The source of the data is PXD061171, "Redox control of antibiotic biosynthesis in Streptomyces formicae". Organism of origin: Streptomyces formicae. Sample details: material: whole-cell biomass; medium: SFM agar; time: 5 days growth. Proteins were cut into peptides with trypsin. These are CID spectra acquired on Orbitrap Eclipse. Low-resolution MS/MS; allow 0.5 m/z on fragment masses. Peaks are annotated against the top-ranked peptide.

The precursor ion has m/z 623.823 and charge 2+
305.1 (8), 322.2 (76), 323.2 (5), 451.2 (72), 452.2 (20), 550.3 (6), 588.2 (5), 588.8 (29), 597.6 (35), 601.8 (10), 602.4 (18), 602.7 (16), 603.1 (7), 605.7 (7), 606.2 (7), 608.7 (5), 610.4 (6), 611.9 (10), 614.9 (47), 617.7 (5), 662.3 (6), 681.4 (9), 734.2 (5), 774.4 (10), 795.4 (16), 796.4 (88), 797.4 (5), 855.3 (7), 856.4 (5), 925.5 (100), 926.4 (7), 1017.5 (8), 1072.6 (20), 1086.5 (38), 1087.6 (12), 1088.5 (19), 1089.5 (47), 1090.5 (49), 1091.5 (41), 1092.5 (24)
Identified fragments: {"322.2": "y2 +FR", "451.2": "y3 +E", "795.4": "y7", "610.4": "b3 +[+304.2071]-FGT", "681.4": "b4 +A", "796.4": "b5 +D", "925.5": "b6 +E", "1072.6": "b7 +F", "305.1": "y2-NH3", "614.9": "p-H2O++", "797.4": "b5 isotope", "926.4": "b6 isotope"}
Top hit: [+304.2071]-FGTADEFR
Match probability: 99%
Modified residues: a TMTpro tag on the N-terminus
Elemental formula: C50[13C]7H84N12[15N]2O17
Calculated monoisotopic mass: 1245.6314 Da
Intensity explained: 50%
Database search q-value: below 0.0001
Measured neutral mass: 1245.631 Da